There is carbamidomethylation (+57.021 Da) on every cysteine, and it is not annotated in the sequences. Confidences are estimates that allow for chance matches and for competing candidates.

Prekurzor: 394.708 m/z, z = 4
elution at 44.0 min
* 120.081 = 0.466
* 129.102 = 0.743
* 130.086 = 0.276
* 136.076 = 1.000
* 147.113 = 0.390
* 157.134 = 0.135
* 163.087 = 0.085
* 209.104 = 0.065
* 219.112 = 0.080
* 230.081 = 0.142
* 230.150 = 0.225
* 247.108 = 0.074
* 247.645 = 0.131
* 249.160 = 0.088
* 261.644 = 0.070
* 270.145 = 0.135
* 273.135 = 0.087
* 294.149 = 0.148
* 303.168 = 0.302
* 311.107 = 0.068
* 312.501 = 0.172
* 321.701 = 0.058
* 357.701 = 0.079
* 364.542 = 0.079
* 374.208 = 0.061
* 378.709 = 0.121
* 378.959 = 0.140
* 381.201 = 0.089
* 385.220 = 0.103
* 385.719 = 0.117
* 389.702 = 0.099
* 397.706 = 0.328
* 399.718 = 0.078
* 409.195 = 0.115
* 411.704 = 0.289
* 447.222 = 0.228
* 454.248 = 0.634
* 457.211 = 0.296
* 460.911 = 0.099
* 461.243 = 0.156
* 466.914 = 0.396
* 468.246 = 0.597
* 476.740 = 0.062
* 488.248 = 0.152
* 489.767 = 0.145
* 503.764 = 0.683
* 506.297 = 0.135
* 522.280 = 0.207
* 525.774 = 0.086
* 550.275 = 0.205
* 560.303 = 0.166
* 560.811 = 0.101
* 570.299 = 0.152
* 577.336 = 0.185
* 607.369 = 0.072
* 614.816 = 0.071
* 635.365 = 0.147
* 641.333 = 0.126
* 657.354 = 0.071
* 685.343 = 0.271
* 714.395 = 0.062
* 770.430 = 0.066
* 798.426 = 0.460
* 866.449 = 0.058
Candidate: IDRHLYHALYM(ox)K, probability 99%
Mods: oxidation on M11 | Elemental formula: C72H110N20O18S | Source protein: Ribosomal protein L19 (LOC113496638, A0A7E5VTX2) | Stretches of unproven order: D2-R3
Annotation:
* 120.081 = 0.466 ?
* 129.102 = 0.743 y(1)-H2O
* 130.086 = 0.276 y(1)-NH3
* 136.076 = 1.000 Imm-Y
* 147.113 = 0.390 y(1)
* 157.134 = 0.135 ?
* 163.087 = 0.085 ?
* 209.104 = 0.065 int(HA)
* 219.112 = 0.080 ?
* 230.081 = 0.142 ?
* 230.150 = 0.225 y(2)-CH4SO
* 247.108 = 0.074 ?
* 247.645 = 0.131 ?
* 249.160 = 0.088 ?
* 261.644 = 0.070 b(4)++
* 270.145 = 0.135 ?
* 273.135 = 0.087 ?
* 294.149 = 0.148 y(2)
* 303.168 = 0.302 ?
* 311.107 = 0.068 int(YM(ox))
* 312.501 = 0.172 b(7)+++
* 321.701 = 0.058 ?
* 357.701 = 0.079 y(6)-CH4SO++
* 364.542 = 0.079 ?
* 374.208 = 0.061 ?
* 378.709 = 0.121 precursor-CH4SO++++
* 378.959 = 0.140 precursor-CH4SO++++ isotope
* 381.201 = 0.089 ?
* 385.220 = 0.103 b(3)
* 385.719 = 0.117 ?
* 389.702 = 0.099 y(6)++
* 397.706 = 0.328 ?
* 399.718 = 0.078 b(6)++
* 409.195 = 0.115 int(DRH)
* 411.704 = 0.289 ?
* 447.222 = 0.228 ?
* 454.248 = 0.634 ?
* 457.211 = 0.296 y(3)
* 460.911 = 0.099 ?
* 461.243 = 0.156 ?
* 466.914 = 0.396 ?
* 468.246 = 0.597 b(7)++
* 476.740 = 0.062 ?
* 488.248 = 0.152 y(11)+++
* 489.767 = 0.145 ?
* 503.764 = 0.683 b(8)++
* 506.297 = 0.135 y(4)-CH4SO
* 522.280 = 0.207 b(4)
* 525.774 = 0.086 ?
* 550.275 = 0.205 ?
* 560.303 = 0.166 b(9)++
* 560.811 = 0.101 ?
* 570.299 = 0.152 y(4)
* 577.336 = 0.185 y(5)-CH4SO
* 607.369 = 0.072 a(5)
* 614.816 = 0.071 ?
* 635.365 = 0.147 b(5)
* 641.333 = 0.126 y(5)
* 657.354 = 0.071 ?
* 685.343 = 0.271 ?
* 714.395 = 0.062 y(6)-CH4SO
* 770.430 = 0.066 a(6)
* 798.426 = 0.460 b(6)
* 866.449 = 0.058 ?

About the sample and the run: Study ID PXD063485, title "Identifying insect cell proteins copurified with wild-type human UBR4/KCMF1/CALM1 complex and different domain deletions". This one is from Trichoplusia ni. Conditions of this sample: strain: High Five cells; material: purified recombinant human UBR4/KCMF1/CALM1 complex with copurified insect proteins; extract: HisTrap affinity and size-exclusion purification. Proteins were subjected to digestion with trypsin. Instrument: Orbitrap Exploris 480; fragmentation: HCD.